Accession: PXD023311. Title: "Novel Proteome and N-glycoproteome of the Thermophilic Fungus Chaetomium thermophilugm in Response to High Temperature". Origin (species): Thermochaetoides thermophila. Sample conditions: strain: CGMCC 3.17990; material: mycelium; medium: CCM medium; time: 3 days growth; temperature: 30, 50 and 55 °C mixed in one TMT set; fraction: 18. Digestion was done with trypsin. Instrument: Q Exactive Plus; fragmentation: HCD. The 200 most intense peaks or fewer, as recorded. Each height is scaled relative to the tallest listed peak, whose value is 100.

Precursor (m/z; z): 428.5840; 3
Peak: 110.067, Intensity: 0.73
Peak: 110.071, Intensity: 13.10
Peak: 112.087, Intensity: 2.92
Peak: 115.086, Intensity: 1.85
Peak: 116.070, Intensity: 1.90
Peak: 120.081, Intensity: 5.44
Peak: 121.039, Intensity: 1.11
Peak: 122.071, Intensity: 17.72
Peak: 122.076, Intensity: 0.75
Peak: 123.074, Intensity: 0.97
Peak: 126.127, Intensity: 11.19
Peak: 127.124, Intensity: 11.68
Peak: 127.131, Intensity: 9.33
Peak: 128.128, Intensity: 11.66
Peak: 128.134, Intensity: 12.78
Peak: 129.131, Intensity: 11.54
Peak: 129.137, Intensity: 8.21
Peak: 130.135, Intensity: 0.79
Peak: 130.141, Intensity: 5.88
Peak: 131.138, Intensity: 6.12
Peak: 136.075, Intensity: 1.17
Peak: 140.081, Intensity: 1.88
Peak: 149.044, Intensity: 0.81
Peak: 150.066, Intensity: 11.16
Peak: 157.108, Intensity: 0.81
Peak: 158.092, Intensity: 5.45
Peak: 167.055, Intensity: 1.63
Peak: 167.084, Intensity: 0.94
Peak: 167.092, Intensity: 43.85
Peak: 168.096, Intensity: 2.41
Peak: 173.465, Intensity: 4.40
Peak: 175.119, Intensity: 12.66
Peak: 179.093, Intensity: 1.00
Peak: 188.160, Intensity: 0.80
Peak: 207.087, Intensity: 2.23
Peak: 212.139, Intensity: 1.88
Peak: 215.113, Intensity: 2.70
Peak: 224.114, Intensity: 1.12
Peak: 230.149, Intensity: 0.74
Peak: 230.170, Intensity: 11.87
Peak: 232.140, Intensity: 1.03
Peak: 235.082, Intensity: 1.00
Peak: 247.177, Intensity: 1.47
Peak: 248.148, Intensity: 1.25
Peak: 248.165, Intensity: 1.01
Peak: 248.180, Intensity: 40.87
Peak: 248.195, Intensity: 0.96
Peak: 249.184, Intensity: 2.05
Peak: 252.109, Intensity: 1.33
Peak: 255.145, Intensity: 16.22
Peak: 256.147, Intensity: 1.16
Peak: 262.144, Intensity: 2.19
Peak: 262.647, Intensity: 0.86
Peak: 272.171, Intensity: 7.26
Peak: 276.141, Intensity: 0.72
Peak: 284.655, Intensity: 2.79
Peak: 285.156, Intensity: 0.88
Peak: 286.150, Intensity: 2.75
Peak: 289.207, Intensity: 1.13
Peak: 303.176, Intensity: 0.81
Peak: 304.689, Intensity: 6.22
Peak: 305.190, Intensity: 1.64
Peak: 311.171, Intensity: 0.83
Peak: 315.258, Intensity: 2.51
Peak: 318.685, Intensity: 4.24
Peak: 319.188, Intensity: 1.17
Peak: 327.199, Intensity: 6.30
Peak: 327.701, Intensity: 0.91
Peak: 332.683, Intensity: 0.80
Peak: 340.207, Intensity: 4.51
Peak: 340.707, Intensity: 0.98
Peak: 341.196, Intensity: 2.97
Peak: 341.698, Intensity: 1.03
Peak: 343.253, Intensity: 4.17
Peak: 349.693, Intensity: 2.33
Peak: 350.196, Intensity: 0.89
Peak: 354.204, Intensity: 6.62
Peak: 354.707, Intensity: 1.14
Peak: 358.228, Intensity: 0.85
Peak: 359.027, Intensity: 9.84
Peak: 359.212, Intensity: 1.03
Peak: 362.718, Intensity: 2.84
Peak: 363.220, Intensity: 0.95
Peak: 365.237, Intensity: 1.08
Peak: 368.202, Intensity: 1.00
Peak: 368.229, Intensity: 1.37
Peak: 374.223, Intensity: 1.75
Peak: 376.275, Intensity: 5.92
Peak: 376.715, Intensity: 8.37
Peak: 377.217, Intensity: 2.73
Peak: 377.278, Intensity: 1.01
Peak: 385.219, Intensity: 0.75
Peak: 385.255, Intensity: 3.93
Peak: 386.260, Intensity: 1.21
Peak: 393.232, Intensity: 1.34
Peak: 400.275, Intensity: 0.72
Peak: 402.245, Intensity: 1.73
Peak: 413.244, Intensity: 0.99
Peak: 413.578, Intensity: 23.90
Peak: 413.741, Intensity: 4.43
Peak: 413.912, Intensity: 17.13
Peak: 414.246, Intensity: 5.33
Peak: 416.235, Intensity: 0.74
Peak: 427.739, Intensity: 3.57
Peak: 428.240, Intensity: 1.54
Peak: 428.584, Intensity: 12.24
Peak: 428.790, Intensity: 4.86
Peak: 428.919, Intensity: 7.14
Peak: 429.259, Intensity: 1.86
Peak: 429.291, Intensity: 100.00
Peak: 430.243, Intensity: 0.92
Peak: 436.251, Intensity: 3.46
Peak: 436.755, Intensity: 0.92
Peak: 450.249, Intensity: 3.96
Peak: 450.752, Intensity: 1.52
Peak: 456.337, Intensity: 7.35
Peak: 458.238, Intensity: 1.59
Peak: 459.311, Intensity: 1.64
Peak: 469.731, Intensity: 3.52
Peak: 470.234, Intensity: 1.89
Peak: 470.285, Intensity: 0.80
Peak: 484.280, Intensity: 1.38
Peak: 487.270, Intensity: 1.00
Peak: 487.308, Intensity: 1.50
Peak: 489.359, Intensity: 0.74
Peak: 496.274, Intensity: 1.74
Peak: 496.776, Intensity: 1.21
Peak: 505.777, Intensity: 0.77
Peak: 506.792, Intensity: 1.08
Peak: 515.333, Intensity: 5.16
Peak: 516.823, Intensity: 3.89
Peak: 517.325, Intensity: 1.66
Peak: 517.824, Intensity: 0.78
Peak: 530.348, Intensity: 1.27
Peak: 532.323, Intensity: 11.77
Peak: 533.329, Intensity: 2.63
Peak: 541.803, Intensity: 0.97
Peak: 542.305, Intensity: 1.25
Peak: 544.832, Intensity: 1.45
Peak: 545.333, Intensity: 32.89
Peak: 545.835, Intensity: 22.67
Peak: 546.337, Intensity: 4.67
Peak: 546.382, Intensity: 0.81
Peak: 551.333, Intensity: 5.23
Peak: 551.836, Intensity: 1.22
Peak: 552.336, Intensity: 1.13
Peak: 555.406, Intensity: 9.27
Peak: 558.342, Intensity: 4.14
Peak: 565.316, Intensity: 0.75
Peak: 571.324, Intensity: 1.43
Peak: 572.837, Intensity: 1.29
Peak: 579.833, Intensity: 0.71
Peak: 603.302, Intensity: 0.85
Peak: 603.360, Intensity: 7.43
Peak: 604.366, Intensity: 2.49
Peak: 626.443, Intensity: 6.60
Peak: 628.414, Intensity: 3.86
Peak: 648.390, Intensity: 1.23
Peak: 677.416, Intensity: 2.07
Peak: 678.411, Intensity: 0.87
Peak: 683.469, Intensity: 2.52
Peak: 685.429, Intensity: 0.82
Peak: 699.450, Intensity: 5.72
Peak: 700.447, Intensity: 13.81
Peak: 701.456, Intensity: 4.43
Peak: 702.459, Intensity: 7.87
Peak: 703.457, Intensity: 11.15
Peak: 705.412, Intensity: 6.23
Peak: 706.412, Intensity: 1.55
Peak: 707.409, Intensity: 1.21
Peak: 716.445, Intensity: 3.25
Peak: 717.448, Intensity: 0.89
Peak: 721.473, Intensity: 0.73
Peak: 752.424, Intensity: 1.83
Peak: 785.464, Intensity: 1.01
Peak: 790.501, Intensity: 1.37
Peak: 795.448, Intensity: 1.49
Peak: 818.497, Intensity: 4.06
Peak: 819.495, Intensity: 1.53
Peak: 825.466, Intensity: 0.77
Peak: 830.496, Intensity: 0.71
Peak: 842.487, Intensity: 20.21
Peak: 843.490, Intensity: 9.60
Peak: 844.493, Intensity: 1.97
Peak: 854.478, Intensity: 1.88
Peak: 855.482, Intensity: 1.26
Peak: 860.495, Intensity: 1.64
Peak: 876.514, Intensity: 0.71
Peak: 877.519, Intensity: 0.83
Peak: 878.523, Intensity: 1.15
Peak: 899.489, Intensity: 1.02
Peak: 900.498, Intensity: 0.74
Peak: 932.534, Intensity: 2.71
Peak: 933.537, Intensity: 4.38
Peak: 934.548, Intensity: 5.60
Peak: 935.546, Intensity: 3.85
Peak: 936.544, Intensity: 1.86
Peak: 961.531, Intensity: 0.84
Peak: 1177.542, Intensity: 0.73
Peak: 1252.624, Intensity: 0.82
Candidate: (tmt)-H(cam)GSLAFLPR
Confidence: 0.90
Next best: none
Molecular formula: C56[13C]4H95N16[15N]O14 | Calculated monoisotopic mass: 1282.7349 Da | Mass error: -3.7 ppm | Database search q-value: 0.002 | Species: Chaetomium thermophilum | Residues whose order the peaks leave open: none
Labelled peaks: [(110.071, "immonium H"), (112.087, "immonium R-17"), (120.081, "immonium F"), (126.127, "tag reporter"), (127.124, "tag reporter"), (127.131, "tag reporter"), (128.128, "tag reporter"), (128.134, "tag reporter"), (129.131, "tag reporter"), (129.137, "tag reporter"), (130.135, "tag reporter"), (130.141, "tag reporter"), (131.138, "tag reporter"), (157.108, "y1-18"), (158.092, "y1-17"), (175.119, "y1"), (230.170, "tag ion"), (255.145, "y2-17"), (256.147, "y2-17 M+1"), (272.171, "y2"), (284.655, "b3^2+"), (285.156, "b3^2+ M+1"), (341.196, "b4^2+"), (341.698, "b4^2+ M+1"), (368.229, "y3-17"), (376.715, "b5^2+"), (377.217, "b5^2+ M+1"), (385.255, "y3"), (386.260, "y3 M+1"), (393.232, "y7-18^2+"), (402.245, "y7^2+"), (428.584, "parent^3+"), (428.919, "parent^3+ M+1"), (450.249, "b6^2+"), (450.752, "b6^2+ M+1"), (506.792, "b7^2+"), (532.323, "y4"), (533.329, "y4 M+1"), (603.360, "y5"), (604.366, "y5 M+1"), (716.445, "y6"), (717.448, "y6 M+1"), (752.424, "b5"), (785.464, "y7-18"), (842.487, "y8-18"), (843.490, "y8-18 M+1"), (844.493, "y8-18 M+2"), (860.495, "y8"), (899.489, "b6"), (900.498, "b6 M+1")]